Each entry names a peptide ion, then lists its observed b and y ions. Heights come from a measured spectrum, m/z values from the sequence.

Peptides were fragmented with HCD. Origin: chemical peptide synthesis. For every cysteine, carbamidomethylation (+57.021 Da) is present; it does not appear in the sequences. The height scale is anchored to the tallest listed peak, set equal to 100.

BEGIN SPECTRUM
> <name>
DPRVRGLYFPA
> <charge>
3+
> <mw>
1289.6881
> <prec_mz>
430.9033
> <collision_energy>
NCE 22
peak;Mass;relative abundance;assignment
1;187.11;36;y2
2;334.18;1;y3
3;397.74;1;b7 2+
4;479.27;17;b8 2+
5;539.81;1;y9 2+
6;552.80;100;b9 2+
END SPECTRUM

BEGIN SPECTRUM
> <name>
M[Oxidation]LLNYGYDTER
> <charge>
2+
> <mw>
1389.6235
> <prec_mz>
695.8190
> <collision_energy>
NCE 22
peak;Mass;relative abundance;assignment
1;175.12;4;y1
2;261.13;61;b2
3;304.16;3;y2
4;374.21;58;b3
5;405.21;8;y3
6;488.25;19;b4
7;509.22;1;y8 2+
8;520.24;14;y4
9;565.76;8;y9 2+
10;622.30;1;y10 2+
11;651.32;29;b5
12;683.30;11;y5
13;708.34;3;b6
14;740.32;71;y6
15;871.40;3;b7
16;903.38;46;y7
17;986.43;2;b8
18;1017.43;100;y8
19;1087.48;1;b9
20;1130.51;74;y9
21;1216.52;1;b10
22;1243.60;6;y10
END SPECTRUM

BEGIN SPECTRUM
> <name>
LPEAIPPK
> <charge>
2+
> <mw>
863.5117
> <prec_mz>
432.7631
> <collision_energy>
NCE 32
peak;Mass;relative abundance;assignment
1;147.11;6;y1
2;211.14;5;b2
3;244.17;16;y2
4;340.19;2;b3
5;341.22;100;y3
6;376.22;77;y7 2+
7;411.22;21;b4
8;454.30;4;y4
9;524.31;6;b5
10;525.34;11;y5
11;621.36;1;b6
12;654.38;21;y6
13;751.43;14;y7
END SPECTRUM

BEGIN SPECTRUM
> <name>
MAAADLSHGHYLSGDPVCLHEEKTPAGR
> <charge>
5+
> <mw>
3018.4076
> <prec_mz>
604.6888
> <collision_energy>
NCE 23
peak;Mass;relative abundance;assignment
1;175.12;3;y1
2;200.62;27;y4 2+
3;203.08;70;b2
4;232.14;3;y2
5;251.14;12;y5 2+
6;274.12;30;b3
7;303.18;6;y3
8;315.19;2;y6 2+
9;345.16;5;b4
10;385.51;3;b11 3+
11;399.18;1;b8 2+
12;400.23;44;y4
13;423.20;4;b12 3+
14;433.22;7;y11 3+
15;444.23;1;y8 2+
16;452.21;2;b13 3+
17;460.19;5;b5
18;496.22;14;b10 2+
19;498.59;89;y13 3+
20;501.28;10;y5
21;509.56;15;b15 3+
22;512.76;13;y9 2+
23;536.93;4;y14 3+
24;541.91;2;b16 3+
25;555.94;4;y15 3+
26;569.30;10;y10 2+
27;573.27;2;b6
28;577.76;18;b11 2+
29;584.95;9;y16 3+
30;622.64;5;y17 3+
31;629.37;3;y6
32;634.30;12;b12 2+
33;649.32;92;y11 2+
34;677.00;4;y18 3+
35;677.81;4;b13 2+
36;698.85;12;y12 2+
37;722.68;3;y19 3+
38;747.38;100;y13 2+
39;754.67;3;b21 3+
40;758.42;6;y7
41;763.84;95;b15 2+
42;787.38;10;y21 3+
43;797.36;4;b8
44;797.69;3;b22 3+
45;804.89;9;y14 2+
46;812.36;14;b16 2+
47;816.39;16;y22 3+
48;833.40;25;y15 2+
49;840.39;14;b23 3+
50;854.08;6;y23 3+
51;861.90;8;b17 2+
52;874.07;7;b24 3+
53;876.92;59;y16 2+
54;887.46;7;y8
55;892.43;10;y24 3+
56;916.10;9;y25 3+
57;933.46;14;y17 2+
58;991.44;5;b10
59;1024.52;2;y9
60;1066.99;1;b20 2+
61;1154.50;2;b11
62;1526.67;2;b15
END SPECTRUM

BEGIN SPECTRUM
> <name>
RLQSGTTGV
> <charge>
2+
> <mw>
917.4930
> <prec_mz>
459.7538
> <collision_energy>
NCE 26
peak;Mass;relative abundance;assignment
1;118.09;30;y1
2;175.11;78;y2
3;270.19;3;b2
4;271.66;2;b5 2+
5;276.16;24;y3
6;322.18;3;b6 2+
7;372.70;1;b7 2+
8;377.20;2;y4
9;398.25;19;b3
10;401.21;2;b8 2+
11;434.22;1;y5
12;485.28;6;b4
13;521.26;3;y6
14;542.30;15;b5
15;643.35;56;b6
16;649.32;1;y7
17;744.40;100;b7
18;801.42;83;b8
END SPECTRUM

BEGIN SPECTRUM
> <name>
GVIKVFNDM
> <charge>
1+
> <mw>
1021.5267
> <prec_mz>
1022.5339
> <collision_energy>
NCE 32
peak;Mass;relative abundance;assignment
1;157.10;6;b2
2;270.18;33;b3
3;379.13;4;y3
4;398.28;16;b4
5;497.34;100;b5
6;644.41;26;b6
7;753.36;28;y6
8;758.46;9;b7
9;866.44;10;y7
10;873.48;9;b8
END SPECTRUM

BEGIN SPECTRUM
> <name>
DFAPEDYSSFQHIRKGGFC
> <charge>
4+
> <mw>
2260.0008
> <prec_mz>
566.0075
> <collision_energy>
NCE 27
peak;Mass;relative abundance;assignment
1;179.05;16;y1
2;263.10;35;b2
3;326.12;1;y2
4;334.14;9;b3
5;417.21;1;y10 3+
6;446.22;1;y11 3+
7;475.23;3;y12 3+
8;487.75;2;y8 2+
9;529.59;2;y13 3+
10;551.78;4;y9 2+
11;567.93;1;y14 3+
12;568.25;2;y5
13;625.32;7;y10 2+
14;643.30;100;y16 3+
15;666.98;41;y17 3+
16;668.83;19;y11 2+
17;675.26;3;b6
18;712.35;28;y12 2+
19;724.36;2;y6
20;793.88;9;y13 2+
21;851.39;22;y14 2+
22;915.92;17;y15 2+
23;964.44;2;y16 2+
24;974.50;1;y8
END SPECTRUM

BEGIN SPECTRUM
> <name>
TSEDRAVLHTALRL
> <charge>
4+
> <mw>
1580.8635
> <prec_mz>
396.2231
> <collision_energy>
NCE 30
peak;Mass;relative abundance;assignment
1;132.10;39;y1
2;189.09;14;b2
3;288.20;10;y2
4;355.72;29;y6 2+
5;383.91;5;y10 3+
6;401.29;17;y3
7;412.26;3;y7 2+
8;422.25;13;y11 3+
9;465.27;24;y12 3+
10;472.32;44;y4
11;494.28;68;y13 3+
12;573.37;100;y5
13;632.88;5;y11 2+
14;710.43;21;y6
15;823.51;5;y7
END SPECTRUM

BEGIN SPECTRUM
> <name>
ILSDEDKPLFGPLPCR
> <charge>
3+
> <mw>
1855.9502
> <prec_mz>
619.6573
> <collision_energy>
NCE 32
peak;Mass;relative abundance;assignment
1;175.12;5;y1
2;216.60;1;y3 2+
3;227.18;30;b2
4;314.21;2;b3
5;321.67;5;y5 2+
6;335.15;1;y2
7;350.18;2;y6 2+
8;423.72;1;y7 2+
9;429.23;1;b4
10;432.20;39;y3
11;528.79;7;y9 2+
12;545.29;5;y4
13;592.83;17;y10 2+
14;642.34;26;y5
15;650.35;6;y11 2+
16;673.30;1;b6
17;699.36;49;y6
18;714.87;10;y12 2+
19;772.38;9;y13 2+
20;801.40;1;b7
21;815.90;83;y14 2+
22;846.43;26;y7
23;872.44;21;y15 2+
24;898.45;2;b8
25;959.51;7;y8
26;1011.54;2;b9
27;1056.57;100;y9
28;1158.60;1;b10
29;1184.66;3;y10
30;1215.63;1;b11
31;1299.69;2;y11
32;1312.68;1;b12
END SPECTRUM

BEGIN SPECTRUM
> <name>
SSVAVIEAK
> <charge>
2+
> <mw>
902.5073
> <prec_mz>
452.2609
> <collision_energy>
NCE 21
peak;Mass;relative abundance;assignment
1;147.11;26;y1
2;175.07;33;b2
3;218.15;16;y2
4;274.14;18;b3
5;345.18;12;b4
6;365.23;27;y7 2+
7;444.25;9;b5
8;460.28;27;y4
9;559.34;44;y5
10;630.38;100;y6
11;729.45;45;y7
END SPECTRUM

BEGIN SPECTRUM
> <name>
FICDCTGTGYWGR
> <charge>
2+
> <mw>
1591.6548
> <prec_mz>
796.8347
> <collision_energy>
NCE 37
peak;Mass;relative abundance;assignment
1;175.12;31;y1
2;232.14;48;y2
3;261.16;28;b2
4;418.22;44;y3
5;421.19;9;b3
6;529.23;1;y9 2+
7;536.22;4;b4
8;581.28;17;y4
9;638.30;54;y5
10;739.35;25;y6
11;796.37;100;y7
12;897.42;69;y8
13;1057.45;94;y9
14;1172.48;62;y10
15;1332.51;93;y11
16;1445.59;3;y12
END SPECTRUM

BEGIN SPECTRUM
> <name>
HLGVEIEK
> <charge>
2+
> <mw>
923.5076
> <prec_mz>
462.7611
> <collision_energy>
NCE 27
peak;Mass;relative abundance;assignment
1;147.11;35;y1
2;251.15;72;b2
3;276.16;19;y2
4;308.17;4;b3
5;325.19;1;b6 2+
6;389.24;15;y3
7;407.24;8;b4
8;518.28;6;y4
9;536.28;32;b5
10;617.35;3;y5
11;649.37;31;b6
12;674.37;100;y6
13;778.41;31;b7
14;787.46;55;y7
END SPECTRUM

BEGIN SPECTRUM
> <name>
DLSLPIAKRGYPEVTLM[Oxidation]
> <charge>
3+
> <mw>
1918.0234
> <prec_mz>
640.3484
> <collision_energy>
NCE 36
peak;Mass;relative abundance;assignment
1;166.05;100;y1
2;229.12;26;b2
3;279.14;25;y2
4;316.15;34;b3
5;380.18;3;y3
6;429.23;2;b4
7;479.25;1;y4
8;526.29;1;b5
9;607.85;3;b11 2+
10;656.37;1;b12 2+
11;720.90;4;b13 2+
12;745.91;4;y13 2+
13;770.43;3;b14 2+
14;802.45;1;y14 2+
15;820.95;3;b15 2+
16;845.96;3;y15 2+
17;877.50;1;b16 2+
18;902.51;1;y16 2+
19;1214.69;2;b11
20;1311.74;1;b12
END SPECTRUM

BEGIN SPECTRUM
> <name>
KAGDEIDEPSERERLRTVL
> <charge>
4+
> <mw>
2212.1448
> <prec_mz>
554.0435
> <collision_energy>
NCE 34
peak;Mass;relative abundance;assignment
1;132.10;12;y1
2;200.14;3;b2
3;348.22;3;y8 3+
4;372.19;4;b4
5;379.26;3;y6 2+
6;443.78;1;y7 2+
7;452.60;58;y11 3+
8;486.22;1;b13 3+
9;495.61;78;y12 3+
10;501.23;5;b5
11;521.83;3;y8 2+
12;533.95;7;y13 3+
13;571.65;8;y14 3+
14;601.40;1;y5
15;614.31;4;b6
16;614.66;23;y15 3+
17;629.86;3;y10 2+
18;653.00;9;y16 3+
19;672.01;50;y17 3+
20;678.39;20;y11 2+
21;695.69;100;y18 3+
22;729.34;12;b7
23;742.91;13;y12 2+
24;800.43;12;y13 2+
25;856.97;4;y14 2+
26;858.38;2;b8
END SPECTRUM